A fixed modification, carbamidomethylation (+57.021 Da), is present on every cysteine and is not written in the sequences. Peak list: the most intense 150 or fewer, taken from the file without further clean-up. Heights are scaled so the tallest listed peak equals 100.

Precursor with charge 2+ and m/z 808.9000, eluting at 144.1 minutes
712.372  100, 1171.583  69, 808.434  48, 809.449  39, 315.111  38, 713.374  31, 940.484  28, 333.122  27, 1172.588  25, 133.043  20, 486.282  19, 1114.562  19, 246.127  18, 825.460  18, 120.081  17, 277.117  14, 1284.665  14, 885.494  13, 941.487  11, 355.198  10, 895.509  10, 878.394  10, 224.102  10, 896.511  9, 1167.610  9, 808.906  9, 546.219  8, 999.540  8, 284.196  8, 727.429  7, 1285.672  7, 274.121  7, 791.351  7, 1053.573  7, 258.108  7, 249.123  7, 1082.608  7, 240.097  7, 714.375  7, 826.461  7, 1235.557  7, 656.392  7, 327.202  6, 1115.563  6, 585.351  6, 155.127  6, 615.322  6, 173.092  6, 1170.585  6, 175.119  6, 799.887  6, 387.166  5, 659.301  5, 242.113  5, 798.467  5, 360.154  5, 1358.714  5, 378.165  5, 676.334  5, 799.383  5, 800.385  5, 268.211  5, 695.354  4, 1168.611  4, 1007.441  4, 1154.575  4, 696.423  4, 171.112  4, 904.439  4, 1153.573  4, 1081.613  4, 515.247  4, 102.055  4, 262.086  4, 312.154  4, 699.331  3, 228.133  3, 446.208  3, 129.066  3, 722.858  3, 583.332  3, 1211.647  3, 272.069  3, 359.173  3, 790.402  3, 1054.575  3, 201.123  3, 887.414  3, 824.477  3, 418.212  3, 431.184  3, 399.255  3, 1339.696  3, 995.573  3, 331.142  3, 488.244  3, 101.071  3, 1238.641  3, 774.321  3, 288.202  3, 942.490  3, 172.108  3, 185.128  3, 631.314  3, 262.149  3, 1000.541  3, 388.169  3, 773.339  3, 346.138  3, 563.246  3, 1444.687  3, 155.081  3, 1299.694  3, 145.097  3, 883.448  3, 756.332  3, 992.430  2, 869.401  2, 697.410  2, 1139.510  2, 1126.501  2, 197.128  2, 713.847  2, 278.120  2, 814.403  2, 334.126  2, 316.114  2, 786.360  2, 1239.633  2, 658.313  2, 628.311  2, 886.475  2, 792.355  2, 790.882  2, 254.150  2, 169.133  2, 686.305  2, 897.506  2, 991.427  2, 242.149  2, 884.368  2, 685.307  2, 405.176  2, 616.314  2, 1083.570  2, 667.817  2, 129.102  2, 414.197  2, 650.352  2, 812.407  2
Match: FETANLDIPPANASR isolated at M+1 [0.90]
Formula: C70H110N20O24
Matched intensity: 33%
Bond coverage: 10 of 14
Protein: RNA-binding protein 12 (RBM12, Q9NTZ6)
Organism: Homo sapiens
Measured neutral mass: 1615.785 Da (M+1 peak)
Order not shown by the fragments: F1-E2, P10-A13
Labelled peaks: [(175.12, "y1"), (262.15, "y2"), (615.32, "y6"), (712.37, "y7"), (825.46, "y8"), (940.48, "y9"), (1053.57, "y10"), (1167.61, "y11"), (1238.64, "y12"), (1339.70, "y13"), (277.12, "b2"), (378.17, "b3"), (563.25, "b5"), (676.33, "b6"), (791.35, "b7"), (904.44, "b8"), (695.35, "y7-NH3"), (360.15, "b3-H2O"), (546.22, "b5-NH3"), (658.31, "b6-H2O"), (659.30, "b6-NH3"), (773.34, "b7-H2O"), (774.32, "b7-NH3"), (887.41, "b8-NH3"), (249.12, "a2"), (799.89, "precursor-NH3 2+"), (414.20, "int ANLD"), (102.06, "immonium E"), (120.08, "immonium F"), (278.12, "b2 iso1"), (713.37, "y7 iso1"), (714.38, "y7 iso2"), (792.36, "b7 iso1"), (800.39, "precursor-NH3 2+ iso1"), (826.46, "y8 iso1"), (941.49, "y9 iso1"), (942.49, "y9 iso2"), (1054.58, "y10 iso1"), (1168.61, "y11 iso1")]

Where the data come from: Sample species: Homo sapiens. Protein digestion was performed with trypsin. Fragmentation method: HCD.